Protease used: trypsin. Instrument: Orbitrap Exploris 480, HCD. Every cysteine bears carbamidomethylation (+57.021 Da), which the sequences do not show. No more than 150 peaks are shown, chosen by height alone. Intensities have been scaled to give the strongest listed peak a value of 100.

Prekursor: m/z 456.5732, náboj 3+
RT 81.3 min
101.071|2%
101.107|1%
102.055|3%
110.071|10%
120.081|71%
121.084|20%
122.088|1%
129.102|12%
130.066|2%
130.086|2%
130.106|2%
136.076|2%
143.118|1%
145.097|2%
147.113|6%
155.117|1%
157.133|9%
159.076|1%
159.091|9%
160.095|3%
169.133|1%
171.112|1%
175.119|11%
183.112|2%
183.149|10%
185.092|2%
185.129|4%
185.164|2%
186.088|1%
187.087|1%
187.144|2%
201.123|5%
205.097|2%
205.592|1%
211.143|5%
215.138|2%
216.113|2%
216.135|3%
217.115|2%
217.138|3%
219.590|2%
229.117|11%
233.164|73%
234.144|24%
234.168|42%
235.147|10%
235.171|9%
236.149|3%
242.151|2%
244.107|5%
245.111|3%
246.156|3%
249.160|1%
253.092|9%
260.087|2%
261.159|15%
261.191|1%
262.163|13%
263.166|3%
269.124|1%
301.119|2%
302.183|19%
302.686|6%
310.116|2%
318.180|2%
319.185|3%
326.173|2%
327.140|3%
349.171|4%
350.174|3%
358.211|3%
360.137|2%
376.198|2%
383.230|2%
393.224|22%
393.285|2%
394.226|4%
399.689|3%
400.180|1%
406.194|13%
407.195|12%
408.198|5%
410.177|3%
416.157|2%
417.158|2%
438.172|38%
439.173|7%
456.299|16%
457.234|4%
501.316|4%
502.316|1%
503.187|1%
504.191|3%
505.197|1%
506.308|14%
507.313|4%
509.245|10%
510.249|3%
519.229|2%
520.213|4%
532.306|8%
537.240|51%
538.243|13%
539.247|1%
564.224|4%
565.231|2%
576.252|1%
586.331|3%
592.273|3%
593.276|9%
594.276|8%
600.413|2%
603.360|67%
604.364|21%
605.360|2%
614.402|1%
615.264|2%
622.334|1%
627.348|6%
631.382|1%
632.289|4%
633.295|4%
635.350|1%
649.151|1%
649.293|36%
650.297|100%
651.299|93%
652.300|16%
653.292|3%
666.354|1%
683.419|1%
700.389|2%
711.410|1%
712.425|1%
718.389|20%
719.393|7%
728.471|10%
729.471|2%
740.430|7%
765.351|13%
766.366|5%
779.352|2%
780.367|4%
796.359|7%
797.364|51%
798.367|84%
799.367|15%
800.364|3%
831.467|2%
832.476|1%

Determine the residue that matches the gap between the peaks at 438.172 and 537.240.
Gap of 99.068 observed, consistent with residue mass 99.068 for valine (V).

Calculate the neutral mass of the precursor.
The neutral mass is 1366.698 Da, from (m/z − 1.00728) × 3.

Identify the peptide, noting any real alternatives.
HDGQVLDPLFAR
Match confidence: confident, 99%
Competing matches: nothing close

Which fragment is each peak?
imm Q	101.071
imm H	110.071
imm F	120.081
imm F iso1	121.084
imm F iso2	122.088
y1	175.119
b4²⁺	219.590
y2	246.156
b2	253.092
b5²⁺	269.124
y5²⁺	302.183
y5²⁺ iso1	302.686
b3	310.116
int. LDP	326.173
int. PLF	358.211
y3-NH3	376.198
y3	393.224
y3 iso1	394.226
int. DGQV	400.180
a4	410.177
b4	438.172
b4 iso1	439.173
y4	506.308
y4 iso1	507.313
a5	509.245
a5 iso1	510.249
b5-H2O	519.229
b5-NH3	520.213
b5	537.240
b5 iso1	538.243
b5 iso2	539.247
y5-NH3	586.331
y5	603.360
y5 iso1	604.364
b6-NH3	633.295
y6	718.389
y6 iso1	719.393
b7	765.351
y7	831.467
y7 iso1	832.476
Likely also present: IFGWGDSK (2+), giving y1 147.113, y2 234.144, b2 261.159, b3 318.180, y3 349.171, y4 406.194, y5 592.273, y6 649.293, y7 796.359